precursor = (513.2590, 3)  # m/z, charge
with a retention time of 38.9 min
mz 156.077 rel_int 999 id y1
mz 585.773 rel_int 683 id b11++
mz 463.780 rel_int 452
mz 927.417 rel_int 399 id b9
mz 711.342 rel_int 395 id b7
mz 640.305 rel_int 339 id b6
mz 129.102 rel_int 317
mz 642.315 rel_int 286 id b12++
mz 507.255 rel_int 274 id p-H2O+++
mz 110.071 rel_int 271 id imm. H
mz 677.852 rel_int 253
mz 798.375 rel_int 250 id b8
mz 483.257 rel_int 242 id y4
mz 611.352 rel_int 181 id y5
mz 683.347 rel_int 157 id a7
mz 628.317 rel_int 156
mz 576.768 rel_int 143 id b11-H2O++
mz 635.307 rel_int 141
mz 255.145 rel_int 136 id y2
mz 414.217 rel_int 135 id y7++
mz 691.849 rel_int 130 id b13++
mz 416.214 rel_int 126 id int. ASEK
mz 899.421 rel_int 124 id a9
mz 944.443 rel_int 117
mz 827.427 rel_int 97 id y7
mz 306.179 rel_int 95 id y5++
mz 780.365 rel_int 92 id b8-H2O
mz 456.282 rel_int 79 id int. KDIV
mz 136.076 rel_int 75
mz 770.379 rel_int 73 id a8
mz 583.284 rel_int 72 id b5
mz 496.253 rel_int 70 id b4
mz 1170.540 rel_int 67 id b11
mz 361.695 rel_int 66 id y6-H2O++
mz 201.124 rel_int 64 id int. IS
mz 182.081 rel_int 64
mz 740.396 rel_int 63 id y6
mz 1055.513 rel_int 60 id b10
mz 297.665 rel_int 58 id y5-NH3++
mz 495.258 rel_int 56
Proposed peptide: [Gln->pyro-Glu]-QDRISGASEKDIVH
Match probability: 0.99
Matched intensity: 79%
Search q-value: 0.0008
Protein match: Glutamate dehydrogenase 1, mitochondrial (GLUD1, P00367)
Protein's organism: Homo sapiens
Measured neutral mass: 1536.755 Da
Residues the ladder does not order: Q1-I4

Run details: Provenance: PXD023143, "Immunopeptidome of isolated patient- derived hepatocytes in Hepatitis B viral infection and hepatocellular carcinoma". Species: Homo sapiens. A protease was not used on the sample before the peptides were measured. Instrument: Orbitrap Fusion Lumos, HCD.